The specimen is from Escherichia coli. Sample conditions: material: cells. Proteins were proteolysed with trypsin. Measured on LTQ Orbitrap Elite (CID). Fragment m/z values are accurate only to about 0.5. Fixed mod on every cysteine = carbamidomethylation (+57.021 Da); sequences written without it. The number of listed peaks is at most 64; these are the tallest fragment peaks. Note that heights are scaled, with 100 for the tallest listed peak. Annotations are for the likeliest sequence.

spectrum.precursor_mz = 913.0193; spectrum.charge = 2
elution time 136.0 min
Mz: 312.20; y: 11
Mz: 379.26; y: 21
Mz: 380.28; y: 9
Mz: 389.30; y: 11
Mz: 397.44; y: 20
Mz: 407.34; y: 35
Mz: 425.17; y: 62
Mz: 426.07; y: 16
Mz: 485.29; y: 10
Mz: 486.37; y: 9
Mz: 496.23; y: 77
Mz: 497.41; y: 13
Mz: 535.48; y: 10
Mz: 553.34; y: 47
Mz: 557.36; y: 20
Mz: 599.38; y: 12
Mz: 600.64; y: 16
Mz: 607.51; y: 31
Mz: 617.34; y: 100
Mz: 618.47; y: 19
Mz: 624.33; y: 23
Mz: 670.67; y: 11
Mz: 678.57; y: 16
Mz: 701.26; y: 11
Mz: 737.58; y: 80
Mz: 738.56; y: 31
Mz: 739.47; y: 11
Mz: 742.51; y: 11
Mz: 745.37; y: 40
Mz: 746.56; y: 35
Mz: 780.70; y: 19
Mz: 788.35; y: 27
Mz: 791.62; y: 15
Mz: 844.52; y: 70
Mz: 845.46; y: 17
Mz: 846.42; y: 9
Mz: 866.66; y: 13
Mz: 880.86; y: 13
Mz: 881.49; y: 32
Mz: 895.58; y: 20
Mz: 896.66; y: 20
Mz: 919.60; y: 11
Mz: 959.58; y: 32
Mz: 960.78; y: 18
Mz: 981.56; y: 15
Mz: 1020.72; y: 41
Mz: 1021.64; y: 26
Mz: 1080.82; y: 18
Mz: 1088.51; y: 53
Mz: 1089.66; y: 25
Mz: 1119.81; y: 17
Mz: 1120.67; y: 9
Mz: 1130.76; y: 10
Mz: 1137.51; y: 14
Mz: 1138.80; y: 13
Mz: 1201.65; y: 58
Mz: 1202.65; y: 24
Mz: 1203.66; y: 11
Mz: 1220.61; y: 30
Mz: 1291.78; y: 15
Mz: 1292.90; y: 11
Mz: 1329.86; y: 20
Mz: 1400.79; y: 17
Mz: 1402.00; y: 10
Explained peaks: y3 +LM[Oxidation]K (407.34); y5 +PL (617.34); y6 +K (745.37); y7 +V (844.52); y8 +D (959.58); y9 +E (1088.51); y10 +L (1201.65); y11 +Q (1329.86); y12 +A (1400.79); b3 +[Gln->pyro-Glu]-QVT (312.20); b4 +I (425.17); b5 +A (496.23); b6 +Q (624.33); b7 +L (737.58); b9 +ED (981.56); y5-H2O (599.38); b4 isotope (426.07); b5 isotope (497.41); y5 isotope (618.47); b7 isotope (738.56); y7 isotope (845.46); y8 isotope (960.78); y9 isotope (1089.66); y10 isotope (1202.65)
Best match: [Gln->pyro-Glu]-QVTIAQLEDVKPLLM[Oxidation]K (high)
Mods: cyclisation to pyroglutamate on the N-terminus and oxidation on M15; Molecular formula: C82H141N19O25S; Theoretical neutral mass: 1824.0067 Da; Precursor mass error: +9.5 ppm; Explained intensity: 55%; Observed mass: 1824.024 Da; Residues whose order the peaks leave open: Q1-T3, P12-L13, L14-K16